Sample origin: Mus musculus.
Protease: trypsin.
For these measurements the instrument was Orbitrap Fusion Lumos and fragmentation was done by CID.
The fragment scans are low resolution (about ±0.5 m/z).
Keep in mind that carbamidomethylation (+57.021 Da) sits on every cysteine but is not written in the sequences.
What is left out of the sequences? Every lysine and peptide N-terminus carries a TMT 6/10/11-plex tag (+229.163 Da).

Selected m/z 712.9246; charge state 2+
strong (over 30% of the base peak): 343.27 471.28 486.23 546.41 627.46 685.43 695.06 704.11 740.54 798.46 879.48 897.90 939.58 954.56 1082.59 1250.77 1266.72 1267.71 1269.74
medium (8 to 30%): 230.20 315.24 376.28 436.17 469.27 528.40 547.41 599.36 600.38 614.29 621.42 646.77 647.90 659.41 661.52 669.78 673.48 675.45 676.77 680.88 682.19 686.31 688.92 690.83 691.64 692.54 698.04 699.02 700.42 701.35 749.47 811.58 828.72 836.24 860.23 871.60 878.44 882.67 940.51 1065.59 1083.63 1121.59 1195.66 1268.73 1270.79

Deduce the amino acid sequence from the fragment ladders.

A precursor at m/z 712.9246 with charge 2+ means a neutral mass of 1423.835 Da.

y series, read from the C-terminus, starting from water plus a proton (19.018):
y 486.23: +467.21 = residues left unassigned
y 614.29: +128.06 = Q
y 685.43: +71.14 = A
y 798.46: +113.03 = L/I
y 954.56: +156.10 = a mass that would fit R, or G + V
y 1082.59: +128.03 = Q
Beyond the last y ion, up to the whole peptide (MH+): 342.25 = L/I with the terminal +229.16

b series read N-terminus first; origin at a proton (1.007):
b1 343.27: +342.26 = L/I with the terminal +229.16
b2 471.28: +128.01 = Q
b3 528.40: +57.12 = G
b4 627.46: +99.06 = V
b5 740.54: +113.08 = L/I
b6 811.58: +71.04 = A
b7 939.58: +128.00 = Q
b 1250.77: +311.19 = residues left unassigned
The last b ion falls 156.06 short of MH+ minus water, which corresponds to R

So far the sequence reads LQGVLAQ[311.19 Da]R, with masses in place of the unread parts. L stands for leucine or isoleucine, which have the same mass.

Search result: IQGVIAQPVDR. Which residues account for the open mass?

Gap 311.19 -> PVD (311.148)
Its calculated mass is 1423.835 Da, and the precursor gives 1423.835.

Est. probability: 99%
Assigned peaks:
315.24: a1
343.27: b1
469.27: y4-NH3
471.28: b2
486.23: y4
528.40: b3
599.36: a4
614.29: y5
627.46: b4
685.43: y6
686.31: y6 isotope
704.11: precursor-H2O 2+
740.54: b5
798.46: y7
811.58: b6
939.58: b7
940.51: b7 isotope
954.56: y9
1065.59: y10-NH3
1082.59: y10
1083.63: y10 isotope
1250.77: b10